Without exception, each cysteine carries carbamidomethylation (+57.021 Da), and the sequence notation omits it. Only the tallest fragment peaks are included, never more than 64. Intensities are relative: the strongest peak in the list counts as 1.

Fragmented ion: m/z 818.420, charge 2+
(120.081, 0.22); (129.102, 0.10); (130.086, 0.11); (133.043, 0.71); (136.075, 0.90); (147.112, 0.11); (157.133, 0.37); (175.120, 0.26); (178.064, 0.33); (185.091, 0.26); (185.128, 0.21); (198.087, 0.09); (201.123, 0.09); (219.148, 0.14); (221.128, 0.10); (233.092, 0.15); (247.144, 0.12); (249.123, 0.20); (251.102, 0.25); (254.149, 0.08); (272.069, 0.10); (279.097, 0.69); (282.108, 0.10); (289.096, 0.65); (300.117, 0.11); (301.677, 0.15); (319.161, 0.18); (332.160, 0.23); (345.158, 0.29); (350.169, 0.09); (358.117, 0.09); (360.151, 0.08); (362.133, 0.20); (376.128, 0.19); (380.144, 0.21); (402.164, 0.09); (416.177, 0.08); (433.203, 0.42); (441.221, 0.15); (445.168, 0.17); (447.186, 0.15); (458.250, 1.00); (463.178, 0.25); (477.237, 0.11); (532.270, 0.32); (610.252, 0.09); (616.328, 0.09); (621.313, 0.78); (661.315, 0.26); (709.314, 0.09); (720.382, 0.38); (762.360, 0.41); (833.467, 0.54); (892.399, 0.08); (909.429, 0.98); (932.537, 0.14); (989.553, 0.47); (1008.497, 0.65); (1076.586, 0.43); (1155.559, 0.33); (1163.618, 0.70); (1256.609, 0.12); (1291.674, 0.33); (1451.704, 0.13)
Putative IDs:
  AICQSSGVIVYPWR: confident
Modified residues: only the fixed ones
Intensity explained: 46%
Bonds covered: 11 of 13
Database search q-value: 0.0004
Protein match: Mucin-2 (Fcgbpl1, E9PVG8)
Position in protein: 696-709
Taxon: Mus musculus
Neutral mass: 1634.825 Da
Stretches of unproven order: A1-I2, P12-W13
Peaks accounted for:
133.043,C(cam) immonium
136.075,Y immonium
157.133,a(2)
175.120,y(1)
185.128,b(2)
345.158,b(3)
358.117,int CQS-18
360.151,int QSSG
376.128,int CQS
441.221,y(3)-17
458.250,y(3)
621.313,y(4)
720.382,y(5)
833.467,y(6)
932.537,y(7)
989.553,y(8)
1076.586,y(9)
1163.618,y(10)
1291.674,y(11)
1451.704,y(12)

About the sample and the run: Sample source (organism): Mus musculus. enzyme=trypsin. Instrument = Q Exactive HF; fragmentation = HCD.